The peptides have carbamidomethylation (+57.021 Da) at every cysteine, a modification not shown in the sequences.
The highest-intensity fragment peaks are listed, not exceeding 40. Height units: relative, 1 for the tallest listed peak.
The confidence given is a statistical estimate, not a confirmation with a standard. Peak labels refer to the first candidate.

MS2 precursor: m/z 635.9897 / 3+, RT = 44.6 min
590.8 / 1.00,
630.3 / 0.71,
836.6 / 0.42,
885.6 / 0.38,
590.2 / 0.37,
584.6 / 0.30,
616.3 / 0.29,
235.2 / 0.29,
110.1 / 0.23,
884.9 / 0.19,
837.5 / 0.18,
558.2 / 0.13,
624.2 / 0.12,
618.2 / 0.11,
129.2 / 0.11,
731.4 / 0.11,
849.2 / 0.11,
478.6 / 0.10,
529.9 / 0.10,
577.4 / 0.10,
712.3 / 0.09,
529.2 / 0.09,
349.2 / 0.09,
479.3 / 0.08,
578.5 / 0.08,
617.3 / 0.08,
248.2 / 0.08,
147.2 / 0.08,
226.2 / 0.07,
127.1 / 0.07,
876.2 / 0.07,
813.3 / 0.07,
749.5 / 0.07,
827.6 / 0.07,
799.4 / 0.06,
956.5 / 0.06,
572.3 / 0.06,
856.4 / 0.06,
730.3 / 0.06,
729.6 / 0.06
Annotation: 110.1 [Imm-H] | 129.2 [y1-H2O] | 147.2 [y1] | 235.2 [b2] | 248.2 [y2] | 349.2 [y3] | 478.6 [y9^2+] | 529.2 [y10^2+] | 558.2 [y16^3+] | 590.8 [y17^3+] | 616.3 [y6] | 617.3 [y6 13C] | 731.4 [y7] | 827.6 [y16-H2O^2+] | 836.6 [y16^2+] | 849.2 [b8] | 884.9 [y17^2+] | 956.5 [y9]
Assignment: HPPVESSDTPKDPAVTTK
Confidence in the match: very high
Formula: C82H132N22O30 | Error: -0.4 ppm | Explained intensity: 52% | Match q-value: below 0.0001 | Protein: DNA (cytosine-5)-methyltransferase 3A (Dnmt3a, O88508)

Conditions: The material is from Mus musculus. Sample conditions: material: foetal testis; time: embryonic day 16.5; genotype: Spocd1 HA-tagged (Spocd1HA/+); treatment: benzonase; extract: anti-HA immunoprecipitation. Peptides were generated by digestion with trypsin. Acquired on Orbitrap Fusion Lumos with HCD. Fragment tolerance: 0.5 m/z.